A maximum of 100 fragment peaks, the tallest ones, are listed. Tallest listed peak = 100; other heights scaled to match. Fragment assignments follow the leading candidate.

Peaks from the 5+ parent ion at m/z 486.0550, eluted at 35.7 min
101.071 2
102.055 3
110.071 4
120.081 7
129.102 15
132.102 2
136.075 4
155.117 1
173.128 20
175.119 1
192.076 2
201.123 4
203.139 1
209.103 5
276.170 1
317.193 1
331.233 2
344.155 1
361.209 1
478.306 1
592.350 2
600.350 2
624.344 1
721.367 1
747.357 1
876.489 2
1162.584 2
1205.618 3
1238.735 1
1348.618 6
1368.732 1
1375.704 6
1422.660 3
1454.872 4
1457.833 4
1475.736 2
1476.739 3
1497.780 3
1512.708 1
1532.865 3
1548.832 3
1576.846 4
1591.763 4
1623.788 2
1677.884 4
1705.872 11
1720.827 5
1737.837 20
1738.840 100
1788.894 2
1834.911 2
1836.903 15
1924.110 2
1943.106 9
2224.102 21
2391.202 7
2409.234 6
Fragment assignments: 2224.102 -> b19 | 1705.872 -> b15 | 120.081 -> immonium F | 209.103 -> b2 | 1576.846 -> b14 | 1677.884 -> a15 | 110.071 -> immonium H | 102.055 -> immonium E | 1548.832 -> y13-H2O | 592.350 -> y5 | 132.102 -> y1 | 1834.911 -> b16 | 331.233 -> y3 | 478.306 -> y4 | 203.139 -> y2
Match: AHKSEVAHRFKDLGEENFKAL
P(correct): 90%
Elemental formula: C108H168N32O32
Calculated monoisotopic mass: 2425.2502 Da
Explained intensity: 21%
Backbone bonds with an ion: 8 of 20
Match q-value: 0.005
Source protein: Albumin (ALB, P02768)
Location: 26-46
Organism: Homo sapiens
Order taken from the database: A1-H2, K3-G14

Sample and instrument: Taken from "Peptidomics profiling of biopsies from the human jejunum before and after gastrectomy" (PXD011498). Sampled organism(s): Homo sapiens. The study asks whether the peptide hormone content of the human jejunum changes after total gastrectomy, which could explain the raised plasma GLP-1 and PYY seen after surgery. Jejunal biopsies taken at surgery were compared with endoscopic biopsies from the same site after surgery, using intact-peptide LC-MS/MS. Sample details: material: jejunum biopsy tissue; extract: peptides, guanidine HCl homogenate, acetonitrile precipitation, HLB solid phase extraction, reduced and alkylated. Data were acquired on peptides that had not been treated with a protease. The instrument was Q Exactive.